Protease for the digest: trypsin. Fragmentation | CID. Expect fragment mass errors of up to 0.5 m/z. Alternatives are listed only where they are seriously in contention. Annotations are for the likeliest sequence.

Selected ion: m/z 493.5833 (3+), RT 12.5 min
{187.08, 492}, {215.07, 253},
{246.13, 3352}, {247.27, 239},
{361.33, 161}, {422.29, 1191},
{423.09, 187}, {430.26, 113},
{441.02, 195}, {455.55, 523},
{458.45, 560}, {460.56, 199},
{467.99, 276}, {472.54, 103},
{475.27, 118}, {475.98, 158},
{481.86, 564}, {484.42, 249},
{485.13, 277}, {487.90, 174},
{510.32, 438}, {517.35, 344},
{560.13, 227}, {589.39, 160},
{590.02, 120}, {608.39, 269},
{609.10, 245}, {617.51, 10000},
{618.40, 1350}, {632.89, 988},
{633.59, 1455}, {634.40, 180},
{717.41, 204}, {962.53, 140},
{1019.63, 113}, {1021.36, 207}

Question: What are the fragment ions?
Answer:
- 187.08: a2
- 215.07: b2
- 246.13: y2
- 422.29: y12^3
- 455.55: y13^3
- 510.32: b10^2
- 560.13: b11^2
- 608.39: b12-H2O^2
- 617.51: b12^2
- 632.89: y12^2
- 1019.63: b10

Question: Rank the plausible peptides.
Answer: DVSSKPNPHGVDAR, 0.99